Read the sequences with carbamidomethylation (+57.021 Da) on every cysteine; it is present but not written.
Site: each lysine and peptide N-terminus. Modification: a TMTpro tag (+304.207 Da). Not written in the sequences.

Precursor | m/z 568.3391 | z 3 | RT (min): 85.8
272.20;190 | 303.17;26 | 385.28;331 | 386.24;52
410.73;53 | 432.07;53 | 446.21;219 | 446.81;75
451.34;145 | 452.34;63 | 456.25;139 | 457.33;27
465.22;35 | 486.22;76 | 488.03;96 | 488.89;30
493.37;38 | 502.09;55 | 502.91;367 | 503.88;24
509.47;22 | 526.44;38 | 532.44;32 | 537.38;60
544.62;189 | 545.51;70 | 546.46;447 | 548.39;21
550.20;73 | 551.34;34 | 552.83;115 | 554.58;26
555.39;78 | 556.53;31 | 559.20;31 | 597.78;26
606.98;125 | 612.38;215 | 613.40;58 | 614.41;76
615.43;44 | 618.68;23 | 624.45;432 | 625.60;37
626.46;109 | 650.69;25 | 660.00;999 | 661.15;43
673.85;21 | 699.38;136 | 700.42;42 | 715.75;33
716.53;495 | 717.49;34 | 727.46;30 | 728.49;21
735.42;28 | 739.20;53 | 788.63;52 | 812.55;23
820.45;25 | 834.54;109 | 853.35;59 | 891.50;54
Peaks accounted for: 272.20 y2+ +PR, 385.28 y3+ +L, 456.25 y4+ +A, 555.39 y5+ +V, 612.38 y6+ +G, 699.38 y7+ +S, 812.55 y8+ +L, 820.45 b5+, 891.50 b6+ +A, 502.91 b7++ +L, 546.46 b8++ +S, 624.45 b10++ +GV, 660.00 b11++ +A, 716.53 b12++ +L, 451.34 a2+, 386.24 y3+ isotope, 457.33 y4+ isotope, 556.53 y5+ isotope, 613.40 y6+ isotope, 700.42 y7+ isotope
Top candidate: SSVLEALSGVALPR (high, 99%)
Elemental formula: C69[13C]7H132N18[15N]2O23
Matched intensity: 63%
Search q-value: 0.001
Stretches of unproven order: S1-E5, P13-R14

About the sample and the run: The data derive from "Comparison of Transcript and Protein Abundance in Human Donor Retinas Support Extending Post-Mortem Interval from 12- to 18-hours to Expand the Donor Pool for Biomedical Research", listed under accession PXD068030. Sample source (organism): Homo sapiens. Experimental condition: material: retina (macular punch inferior to fovea); mixed in multiplex: post-mortem interval 12 h and 18 h, 7 donors; fraction: high pH fraction 33% acetonitrile. Proteins were cut into peptides with trypsin. Instrument and fragmentation method: Orbitrap Eclipse, CID. Fragment m/z values are accurate only to about 0.5.